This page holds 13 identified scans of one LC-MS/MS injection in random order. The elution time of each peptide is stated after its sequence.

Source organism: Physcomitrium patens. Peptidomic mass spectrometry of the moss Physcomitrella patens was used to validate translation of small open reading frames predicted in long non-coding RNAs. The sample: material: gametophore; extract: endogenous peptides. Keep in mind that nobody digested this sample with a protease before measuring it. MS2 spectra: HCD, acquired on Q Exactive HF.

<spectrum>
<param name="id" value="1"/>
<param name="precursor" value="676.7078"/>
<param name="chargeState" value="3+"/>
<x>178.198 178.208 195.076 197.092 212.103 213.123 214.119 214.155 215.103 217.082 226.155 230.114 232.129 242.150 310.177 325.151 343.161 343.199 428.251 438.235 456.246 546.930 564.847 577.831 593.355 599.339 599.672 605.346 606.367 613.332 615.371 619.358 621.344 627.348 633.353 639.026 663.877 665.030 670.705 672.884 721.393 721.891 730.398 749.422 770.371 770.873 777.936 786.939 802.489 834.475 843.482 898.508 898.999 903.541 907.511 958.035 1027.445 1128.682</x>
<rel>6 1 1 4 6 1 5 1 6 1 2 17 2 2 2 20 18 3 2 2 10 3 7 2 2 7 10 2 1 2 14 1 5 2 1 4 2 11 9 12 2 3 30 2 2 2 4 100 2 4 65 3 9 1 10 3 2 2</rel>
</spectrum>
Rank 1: [Acetyl]-ATQIIDDTPKTKGKRSGLG - very high, 99%
Marked peaks: b2-H2O (197.092); internal-TQ-H2O (212.103); internal-QI-CO (214.155); b2 (215.103); internal-DT (217.082); internal-PK (226.155); internal-TQ (230.114); internal-QI (242.150); b3-H2O (325.151); b3 (343.161); internal-TQI (343.199); a4 (428.251); b4-H2O (438.235); b4 (456.246); y11 2+ (564.847); y17 3+ (605.346); y12-H2O 2+ (606.367); y12 2+ (615.371); y18 3+ (639.026); y13-H2O 2+ (663.877); precursor-H2O 3+ (670.705); y13 2+ (672.884); y14-H2O 2+ (721.393); y14-NH3 2+ (721.891); y14 2+ (730.398); y15-H2O 2+ (777.936); y15 2+ (786.939); y8 (802.489); y16-H2O 2+ (834.475); y16 2+ (843.482); y17-H2O 2+ (898.508); y17-NH3 2+ (898.999); y9 (903.541); y17 2+ (907.511); y18 2+ (958.035); y11 (1128.682)
tR = 29.7 min

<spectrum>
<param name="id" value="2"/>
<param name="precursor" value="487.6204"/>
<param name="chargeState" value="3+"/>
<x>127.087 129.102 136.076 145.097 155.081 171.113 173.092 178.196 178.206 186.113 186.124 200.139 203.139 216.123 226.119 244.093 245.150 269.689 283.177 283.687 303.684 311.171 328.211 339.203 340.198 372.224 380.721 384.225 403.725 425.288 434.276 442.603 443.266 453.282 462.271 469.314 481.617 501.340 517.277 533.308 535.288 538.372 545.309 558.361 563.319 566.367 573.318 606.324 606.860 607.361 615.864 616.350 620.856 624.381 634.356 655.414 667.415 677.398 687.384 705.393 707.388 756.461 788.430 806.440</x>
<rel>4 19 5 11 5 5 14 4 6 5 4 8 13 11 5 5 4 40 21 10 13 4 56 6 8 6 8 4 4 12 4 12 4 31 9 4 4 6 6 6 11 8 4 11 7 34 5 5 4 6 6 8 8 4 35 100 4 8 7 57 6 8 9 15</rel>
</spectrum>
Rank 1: ATAKYVATPGKGILA - very high, 99%
Marked peaks: immonium Y (136.076); a2 (145.097); b2-H2O (155.081); internal-VA (171.113); b2 (173.092); internal-GK (186.124); internal-AK (200.139); y2 (203.139); b3-H2O (226.119); internal-PGK (283.177); y7 2+ (328.211); internal-PGKG (340.198); b4 (372.224); internal-TPGK (384.225); b8 2+ (403.725); internal-PGKGI (453.282); internal-AKYV (462.271); precursor-H2O 3+ (481.617); y5 (501.340); b5-H2O (517.277); b5 (535.288); y6 (558.361); internal-PGKGIL (566.367); b12 2+ (573.318); b6-H2O (616.350); b13-H2O 2+ (620.856); b6 (634.356); y7 (655.414); b14-H2O 2+ (677.398); b7-H2O (687.384); b7 (705.393); y8 (756.461); b8-H2O (788.430); b8 (806.440)
tR = 32.7 min

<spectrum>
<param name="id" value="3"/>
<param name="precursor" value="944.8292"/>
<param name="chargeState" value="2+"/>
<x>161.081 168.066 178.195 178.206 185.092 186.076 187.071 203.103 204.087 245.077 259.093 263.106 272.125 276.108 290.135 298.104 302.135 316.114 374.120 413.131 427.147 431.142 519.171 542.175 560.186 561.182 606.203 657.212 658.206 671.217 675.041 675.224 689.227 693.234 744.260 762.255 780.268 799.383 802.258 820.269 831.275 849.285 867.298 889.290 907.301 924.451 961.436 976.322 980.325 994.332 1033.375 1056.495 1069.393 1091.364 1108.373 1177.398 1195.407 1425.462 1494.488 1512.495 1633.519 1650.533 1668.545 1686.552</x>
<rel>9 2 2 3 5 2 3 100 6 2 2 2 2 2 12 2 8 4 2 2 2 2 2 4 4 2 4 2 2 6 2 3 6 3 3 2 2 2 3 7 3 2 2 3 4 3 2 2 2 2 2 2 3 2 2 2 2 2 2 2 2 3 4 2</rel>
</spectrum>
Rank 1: EDEGEEMSSNSDDSSSPS - very high, 99%
Marked peaks: y2-H2O (185.092); internal-EG (187.071); y2 (203.103); b2 (245.077); internal-EE (259.093); y3-H2O (272.125); y3 (290.135); internal-EGE-H2O (298.104); internal-EGE (316.114); b3 (374.120); b4-H2O (413.131); b4 (431.142); b5-H2O (542.175); b5 (560.186); b6-H2O (671.217); b6 (689.227); b7-H2O (802.258); b7 (820.269); b8-H2O (889.290); b8 (907.301); b9-H2O (976.322); b9 (994.332); y11 (1069.393); b10 (1108.373); b11-H2O (1177.398); b11 (1195.407); b13 (1425.462); b14-H2O (1494.488); b14 (1512.495); b16-H2O (1668.545); b16 (1686.552)
tR = 13.7 min

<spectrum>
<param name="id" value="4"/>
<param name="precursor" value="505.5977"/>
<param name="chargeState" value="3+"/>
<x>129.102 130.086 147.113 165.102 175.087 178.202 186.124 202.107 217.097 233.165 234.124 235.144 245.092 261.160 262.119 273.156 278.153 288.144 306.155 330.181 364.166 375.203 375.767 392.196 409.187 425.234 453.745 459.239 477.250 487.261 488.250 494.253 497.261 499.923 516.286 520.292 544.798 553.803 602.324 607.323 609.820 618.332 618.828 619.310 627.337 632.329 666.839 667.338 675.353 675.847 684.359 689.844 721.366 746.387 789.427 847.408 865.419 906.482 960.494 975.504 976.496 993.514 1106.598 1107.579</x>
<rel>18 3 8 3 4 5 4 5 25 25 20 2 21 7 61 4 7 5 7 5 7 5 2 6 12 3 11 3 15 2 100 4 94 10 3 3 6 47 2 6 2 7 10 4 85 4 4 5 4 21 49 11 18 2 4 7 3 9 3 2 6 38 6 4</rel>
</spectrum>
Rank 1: FNFISGKNSKNMK - very high, 99%
Marked peaks: y1-H2O (129.102); y1-NH3 (130.086); y1 (147.113); internal-GK (186.124); internal-FI-CO (233.165); a2 (234.124); b2-NH3 (245.092); internal-FI (261.160); b2 (262.119); internal-SGK (273.156); y2 (278.153); internal-NFI (375.203); y3 (392.196); b3 (409.187); y7 2+ (425.234); y8 2+ (453.745); y9 2+ (497.261); precursor-NH3 3+ (499.923); y4 (520.292); y10-H2O 2+ (544.798); y10 2+ (553.803); y5 (607.323); y11-H2O 2+ (618.332); y11-NH3 2+ (618.828); y11 2+ (627.337); y12-H2O 2+ (675.353); y12 2+ (684.359); y6 (721.366); y8 (906.482); y9-H2O (975.504); y9-NH3 (976.496); y9 (993.514); y10 (1106.598)
tR = 23.0 min

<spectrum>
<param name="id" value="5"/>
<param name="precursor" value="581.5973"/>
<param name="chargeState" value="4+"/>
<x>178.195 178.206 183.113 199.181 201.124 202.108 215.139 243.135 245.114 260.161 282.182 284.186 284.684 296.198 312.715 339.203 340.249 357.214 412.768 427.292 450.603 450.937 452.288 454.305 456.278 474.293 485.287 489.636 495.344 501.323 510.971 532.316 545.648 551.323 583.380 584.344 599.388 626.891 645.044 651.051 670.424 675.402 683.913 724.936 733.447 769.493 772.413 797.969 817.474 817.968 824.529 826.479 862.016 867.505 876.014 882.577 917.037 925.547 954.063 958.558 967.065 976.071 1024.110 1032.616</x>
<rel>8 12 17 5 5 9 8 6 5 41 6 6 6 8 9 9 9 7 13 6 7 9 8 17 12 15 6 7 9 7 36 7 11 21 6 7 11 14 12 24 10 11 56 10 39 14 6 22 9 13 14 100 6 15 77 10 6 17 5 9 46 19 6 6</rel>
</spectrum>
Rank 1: ATKKAVAVLKGNANVEGVVTLLQ - very high, 99%
Marked peaks: internal-VT-H2O (183.113); internal-VT (201.124); internal-TL (215.139); y2-NH3 (243.135); y2 (260.161); internal-GVVT (357.214); internal-VTLL (427.292); b14 3+ (456.278); y4 (474.293); b16 3+ (532.316); b17 3+ (551.323); b18 3+ (584.344); b6 (599.388); b13 2+ (626.891); b20 3+ (651.051); b7 (670.424); b14-NH3 2+ (675.402); b14 2+ (683.913); b15-NH3 2+ (724.936); b15 2+ (733.447); b8 (769.493); b16 2+ (797.969); b17-H2O 2+ (817.474); b17-NH3 2+ (817.968); b17 2+ (826.479); b18-NH3 2+ (867.505); b18 2+ (876.014); b9 (882.577); b19-NH3 2+ (917.037); b19 2+ (925.547); b20-H2O 2+ (967.065); b20 2+ (976.071); b21-NH3 2+ (1024.110); b21 2+ (1032.616)
tR = 53.8 min

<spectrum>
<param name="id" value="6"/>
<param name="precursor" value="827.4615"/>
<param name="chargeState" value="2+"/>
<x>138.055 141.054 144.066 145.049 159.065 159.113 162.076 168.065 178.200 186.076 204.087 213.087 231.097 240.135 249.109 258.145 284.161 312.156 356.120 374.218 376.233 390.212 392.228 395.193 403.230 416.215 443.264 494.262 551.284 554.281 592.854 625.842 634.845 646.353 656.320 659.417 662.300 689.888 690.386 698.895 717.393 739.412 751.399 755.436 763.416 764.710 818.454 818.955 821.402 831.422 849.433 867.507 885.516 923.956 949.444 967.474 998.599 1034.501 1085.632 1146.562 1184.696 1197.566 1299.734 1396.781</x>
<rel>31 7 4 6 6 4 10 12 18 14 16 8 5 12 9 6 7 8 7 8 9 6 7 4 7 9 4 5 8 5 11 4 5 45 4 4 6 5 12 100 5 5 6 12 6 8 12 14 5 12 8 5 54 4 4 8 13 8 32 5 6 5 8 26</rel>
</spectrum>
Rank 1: GSLPDVSLPEKKAGQK - very high, 99%
Marked peaks: internal-PD (213.087); b3-H2O (240.135); b3 (258.145); internal-PDV (312.156); y4 (403.230); y8 2+ (443.264); b6-H2O (551.284); y11 2+ (592.854); b7 (656.320); y6 (659.417); y13-H2O 2+ (689.888); b14 2+ (690.386); y13 2+ (698.895); b8-H2O (751.399); y14 2+ (755.436); precursor-H2O 2+ (818.454); precursor-NH3 2+ (818.955); y8-H2O (867.507); y8 (885.516); y9 (998.599); y10 (1085.632); y11 (1184.696); y12 (1299.734); y13 (1396.781)
tR = 27.7 min

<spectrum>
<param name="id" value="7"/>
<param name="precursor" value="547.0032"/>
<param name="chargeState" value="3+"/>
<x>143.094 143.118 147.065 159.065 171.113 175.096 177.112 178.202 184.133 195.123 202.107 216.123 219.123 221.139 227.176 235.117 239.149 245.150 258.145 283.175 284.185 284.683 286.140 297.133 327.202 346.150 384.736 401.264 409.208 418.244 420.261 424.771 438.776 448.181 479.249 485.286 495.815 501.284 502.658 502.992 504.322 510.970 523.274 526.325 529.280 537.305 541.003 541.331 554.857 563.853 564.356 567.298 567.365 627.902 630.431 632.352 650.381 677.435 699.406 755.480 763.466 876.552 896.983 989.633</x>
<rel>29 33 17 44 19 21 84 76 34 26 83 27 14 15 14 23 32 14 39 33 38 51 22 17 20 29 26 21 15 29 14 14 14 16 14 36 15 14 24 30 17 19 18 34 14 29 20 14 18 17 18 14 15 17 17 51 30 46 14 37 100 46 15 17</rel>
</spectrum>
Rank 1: [Acetyl]-SGVVKHILLLKFKD - very high, 99%
Marked peaks: a3 (258.145); b3 (286.140); y3 (409.208); b8 2+ (438.776); y4 (537.305); precursor-H2O 3+ (541.003); precursor-NH3 3+ (541.331); y9-H2O 2+ (554.857); y9 2+ (563.853); y9 2+ iso1 (564.356); y10 2+ (627.902); b6-H2O (632.352); y5 (650.381); y11 2+ (677.435); y13 2+ (755.480); y6 (763.466); y7 (876.552)
tR = 61.9 min

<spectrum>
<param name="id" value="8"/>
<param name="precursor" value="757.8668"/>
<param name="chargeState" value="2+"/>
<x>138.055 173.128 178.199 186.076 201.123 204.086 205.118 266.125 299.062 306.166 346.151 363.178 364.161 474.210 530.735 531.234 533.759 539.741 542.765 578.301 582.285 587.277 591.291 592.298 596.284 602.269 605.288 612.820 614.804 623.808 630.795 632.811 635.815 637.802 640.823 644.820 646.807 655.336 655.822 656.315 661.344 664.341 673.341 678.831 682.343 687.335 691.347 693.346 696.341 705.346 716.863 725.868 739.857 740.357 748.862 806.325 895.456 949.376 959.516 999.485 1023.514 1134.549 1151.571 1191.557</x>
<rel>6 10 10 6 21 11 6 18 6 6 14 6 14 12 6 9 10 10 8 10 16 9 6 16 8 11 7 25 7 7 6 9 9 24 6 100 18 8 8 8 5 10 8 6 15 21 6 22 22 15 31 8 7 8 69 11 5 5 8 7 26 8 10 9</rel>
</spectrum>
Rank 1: EPHQGAGM[Oxidation]KGSITVS - very high, 99%
Marked peaks: internal-SI-CO (173.128); internal-SI (201.123); y2 (205.118); internal-HQ (266.125); y3 (306.166); b3-H2O (346.151); internal-PHQ (363.178); b3 (364.161); b4-H2O (474.210); b5-H2O (531.234); b11-H2O 2+ (539.741); b12-H2O 2+ (596.284); b6-H2O (602.269); b12 2+ (605.288); y13-CH4SO 2+ (612.820); y13-H2O 2+ (635.815); y13 2+ (644.820); b13-H2O 2+ (646.807); y14-CH4SO 2+ (661.344); y14 2+ (693.346); b14-H2O 2+ (696.341); b14 2+ (705.346); precursor-CH4SO 2+ (725.868); precursor-H2O 2+ (748.862); b8-H2O (806.325); y9 (895.456); y11-CH4SO (959.516); y11 (1023.514); y12-NH3 (1134.549); y12 (1151.571); b12-H2O (1191.557)
tR = 12.9 min

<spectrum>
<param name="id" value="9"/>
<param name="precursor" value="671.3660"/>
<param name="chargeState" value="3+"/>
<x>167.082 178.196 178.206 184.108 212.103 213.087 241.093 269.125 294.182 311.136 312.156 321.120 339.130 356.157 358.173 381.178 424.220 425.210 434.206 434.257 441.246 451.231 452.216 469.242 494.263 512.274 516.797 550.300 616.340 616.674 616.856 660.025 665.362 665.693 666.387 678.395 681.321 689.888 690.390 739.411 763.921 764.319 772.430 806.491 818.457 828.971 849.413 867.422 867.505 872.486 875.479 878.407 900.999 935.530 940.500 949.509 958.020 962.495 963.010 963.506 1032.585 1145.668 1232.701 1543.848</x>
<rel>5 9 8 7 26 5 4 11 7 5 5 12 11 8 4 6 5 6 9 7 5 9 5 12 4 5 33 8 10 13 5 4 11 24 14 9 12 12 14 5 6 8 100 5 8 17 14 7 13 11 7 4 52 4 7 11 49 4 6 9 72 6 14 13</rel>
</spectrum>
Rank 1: PNGSLPDVSLPEKKAGQKF - very high, 99%
Marked peaks: a2 (184.108); b2 (212.103); internal-PD (213.087); b3 (269.125); y2 (294.182); internal-PDV (312.156); b4-NH3 (339.130); b4 (356.157); a5 (441.246); b5-H2O (451.231); b5-NH3 (452.216); b5 (469.242); internal-PDVSL (512.274); y9 2+ (516.797); y5 (550.300); y11 2+ (616.856); precursor-H2O 3+ (665.362); precursor-NH3 3+ (665.693); y12 2+ (666.387); y6 (678.395); b7 (681.321); y14-NH3 2+ (763.921); y14 2+ (772.430); y7 (806.491); y15 2+ (828.971); b9-H2O (849.413); b9 (867.422); y16 2+ (872.486); y17 2+ (900.999); y8 (935.530); y18-NH3 2+ (949.509); y18 2+ (958.020); b10-H2O (962.495); y9 (1032.585); y10 (1145.668); y11 (1232.701); y14 (1543.848)
tR = 39.2 min

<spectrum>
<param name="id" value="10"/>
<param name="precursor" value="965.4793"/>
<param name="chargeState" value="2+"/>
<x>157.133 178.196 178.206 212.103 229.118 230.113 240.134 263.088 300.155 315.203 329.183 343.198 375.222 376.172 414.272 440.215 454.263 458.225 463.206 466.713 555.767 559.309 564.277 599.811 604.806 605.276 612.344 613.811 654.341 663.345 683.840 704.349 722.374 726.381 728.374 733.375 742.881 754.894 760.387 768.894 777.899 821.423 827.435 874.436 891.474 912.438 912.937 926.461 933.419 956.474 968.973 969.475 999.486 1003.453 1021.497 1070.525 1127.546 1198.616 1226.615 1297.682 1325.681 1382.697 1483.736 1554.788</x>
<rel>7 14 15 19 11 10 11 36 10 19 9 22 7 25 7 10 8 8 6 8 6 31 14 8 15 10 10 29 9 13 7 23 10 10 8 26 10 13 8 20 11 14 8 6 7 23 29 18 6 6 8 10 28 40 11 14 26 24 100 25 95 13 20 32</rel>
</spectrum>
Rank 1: DRLGGLNTGDAGVVGTAIDE - very high, 99%
Marked peaks: internal-GTA-H2O (212.103); internal-ID (229.118); internal-GTA (230.113); y2 (263.088); internal-AID (300.155); internal-LNT (329.183); internal-GTAI (343.198); y3 (376.172); b12-NH3 2+ (555.767); b12 2+ (564.277); b13-H2O 2+ (604.806); y6 (605.276); b6 (612.344); b13 2+ (613.811); b14-H2O 2+ (654.341); b14 2+ (663.345); y7 (704.349); b16-H2O 2+ (733.375); b17-H2O 2+ (768.894); b17 2+ (777.899); b8 (827.435); precursor-H2O 2+ (956.474); b10 (999.486); b11 (1070.525); b12 (1127.546); a13 (1198.616); b13 (1226.615); a14 (1297.682); b14 (1325.681); b15 (1382.697); b17 (1554.788)
tR = 51.5 min

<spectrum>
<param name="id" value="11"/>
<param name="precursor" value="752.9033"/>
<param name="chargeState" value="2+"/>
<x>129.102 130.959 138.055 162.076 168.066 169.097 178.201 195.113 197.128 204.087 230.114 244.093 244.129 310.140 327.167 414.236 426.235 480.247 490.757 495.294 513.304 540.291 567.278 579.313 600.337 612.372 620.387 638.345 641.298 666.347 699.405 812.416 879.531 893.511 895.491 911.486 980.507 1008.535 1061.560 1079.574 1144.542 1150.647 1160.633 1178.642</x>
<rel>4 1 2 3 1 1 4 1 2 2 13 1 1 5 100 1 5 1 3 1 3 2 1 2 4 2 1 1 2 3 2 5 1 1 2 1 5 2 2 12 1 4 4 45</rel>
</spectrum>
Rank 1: VADKVSPDPAVVPPN - very high, 99%
Marked peaks: internal-PA (169.097); internal-PP (195.113); internal-VP (197.128); y2 (230.114); internal-DK (244.129); y3-NH3 (310.140); y3 (327.167); b4 (414.236); y4 (426.235); internal-PDPAV (480.247); b10 2+ (490.757); b5-H2O (495.294); b5 (513.304); b11 2+ (540.291); y6-NH3 (579.313); b6 (600.337); b8 (812.416); b10 (980.507); b11-H2O (1061.560); b11 (1079.574); a12 (1150.647); b12-H2O (1160.633); b12 (1178.642)
tR = 29.3 min

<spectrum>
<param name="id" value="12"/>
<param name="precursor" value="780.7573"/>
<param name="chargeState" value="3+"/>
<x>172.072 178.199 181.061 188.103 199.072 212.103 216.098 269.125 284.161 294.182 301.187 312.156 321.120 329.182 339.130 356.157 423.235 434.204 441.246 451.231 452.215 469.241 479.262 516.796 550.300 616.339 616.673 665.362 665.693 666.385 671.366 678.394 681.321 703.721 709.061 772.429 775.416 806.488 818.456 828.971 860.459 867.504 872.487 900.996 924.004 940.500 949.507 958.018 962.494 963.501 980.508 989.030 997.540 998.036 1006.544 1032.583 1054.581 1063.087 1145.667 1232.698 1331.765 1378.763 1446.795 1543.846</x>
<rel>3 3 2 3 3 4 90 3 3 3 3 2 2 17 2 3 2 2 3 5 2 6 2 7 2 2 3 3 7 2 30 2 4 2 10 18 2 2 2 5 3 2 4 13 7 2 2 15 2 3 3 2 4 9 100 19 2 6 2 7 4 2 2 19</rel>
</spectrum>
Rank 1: TNLPNGSLPDVSLPEKKAGQKF - very high, 99%
Marked peaks: internal-NG (172.072); a2 (188.103); b2-NH3 (199.072); internal-PN (212.103); b2 (216.098); internal-PNG (269.125); y2 (294.182); a3 (301.187); b3-NH3 (312.156); b3 (329.182); internal-PNGS (356.157); internal-PNGSL (469.241); y4 (479.262); y9 2+ (516.796); y5 (550.300); y12 2+ (666.385); y19 3+ (671.366); y6 (678.394); y20 3+ (709.061); y14 2+ (772.429); y7 (806.488); y15 2+ (828.971); y16 2+ (872.487); y17 2+ (900.996); y18-NH3 2+ (949.507); y18 2+ (958.018); y19-H2O 2+ (997.540); y19-NH3 2+ (998.036); y19 2+ (1006.544); y9 (1032.583); y20-NH3 2+ (1054.581); y20 2+ (1063.087); y10 (1145.667); y11 (1232.698); y12 (1331.765); y13 (1446.795); y14 (1543.846)
tR = 46.3 min

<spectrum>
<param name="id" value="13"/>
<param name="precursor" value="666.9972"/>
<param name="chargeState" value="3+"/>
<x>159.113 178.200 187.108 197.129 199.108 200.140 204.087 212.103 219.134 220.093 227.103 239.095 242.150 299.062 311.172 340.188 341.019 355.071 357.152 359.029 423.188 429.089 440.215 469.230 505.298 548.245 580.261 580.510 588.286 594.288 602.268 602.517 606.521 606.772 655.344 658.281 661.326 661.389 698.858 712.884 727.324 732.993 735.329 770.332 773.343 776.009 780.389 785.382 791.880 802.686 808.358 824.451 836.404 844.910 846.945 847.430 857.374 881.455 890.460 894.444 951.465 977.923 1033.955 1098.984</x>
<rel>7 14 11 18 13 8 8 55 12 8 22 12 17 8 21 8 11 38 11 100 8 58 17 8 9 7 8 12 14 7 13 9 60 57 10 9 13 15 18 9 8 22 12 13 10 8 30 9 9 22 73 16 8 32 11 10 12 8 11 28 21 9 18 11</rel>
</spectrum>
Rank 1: PNVEYSGEGNKYGVAKSVT - very high, 99%
Marked peaks: b2 (212.103); y2 (219.134); b3 (311.172); b4-NH3 (423.188); b4 (440.215); y5 (505.298); y13 2+ (655.344); precursor-NH3 3+ (661.326); y7 (661.389); y14 2+ (698.858); y15 2+ (780.389); y8 (824.451); y16-NH3 2+ (836.404); y16 2+ (844.910); y17 2+ (894.444); y18 2+ (951.465)
tR = 26.5 min